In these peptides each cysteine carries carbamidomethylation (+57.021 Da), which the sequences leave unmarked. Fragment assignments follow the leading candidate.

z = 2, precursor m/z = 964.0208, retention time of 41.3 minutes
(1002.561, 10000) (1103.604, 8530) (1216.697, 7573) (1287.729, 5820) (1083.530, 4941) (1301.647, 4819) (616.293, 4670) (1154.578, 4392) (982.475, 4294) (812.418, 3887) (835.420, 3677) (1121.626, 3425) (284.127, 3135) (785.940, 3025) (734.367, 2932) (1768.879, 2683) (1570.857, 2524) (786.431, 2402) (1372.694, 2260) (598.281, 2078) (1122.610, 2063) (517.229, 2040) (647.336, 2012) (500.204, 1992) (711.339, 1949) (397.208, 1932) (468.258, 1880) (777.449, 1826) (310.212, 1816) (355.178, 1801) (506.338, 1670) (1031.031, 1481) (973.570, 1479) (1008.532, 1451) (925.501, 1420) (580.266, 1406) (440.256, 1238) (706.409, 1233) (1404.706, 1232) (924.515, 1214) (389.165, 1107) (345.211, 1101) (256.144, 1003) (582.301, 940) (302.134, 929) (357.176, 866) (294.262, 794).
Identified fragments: PWA internal at 355.178 | b3 at 357.176 | PWAL internal at 468.258 | b6 at 711.339 | y13++ at 785.940 | y8 at 1002.561 | y9 at 1103.604 | y10 at 1216.697 | y11 at 1287.729 | y13 at 1570.857
First choice: LENPWALTPLEFEVLR (90%)
Elemental formula: C91H139N21O25
Organism: Myxococcus xanthus
Further peaks fit a co-eluting peptide: QSTEAVPVPVLPDALAFATFTSGSTGTPK/3 at m/z 963.84, with y3 at 345.211 | b6 at 616.293 | y7 at 647.336 | y8 at 734.367 | b8 at 812.418 | y9 at 835.420 | y10 at 982.475 | b10 at 1008.532 | y11 at 1083.530 | y18 at 1768.879

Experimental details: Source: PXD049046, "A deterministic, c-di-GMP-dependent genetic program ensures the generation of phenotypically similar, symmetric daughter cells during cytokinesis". Derived from Myxococcus xanthus. The sample: material: cells; treatment: biotin 100 µM and cephalexin 35 µg/ml; time: 4 h; medium: 1% CTT liquid medium; extract: streptavidin enrichment of biotinylated proteins, on-bead tryptic digest. The digestion used trypsin. Instrument: Orbitrap Exploris 480, HCD.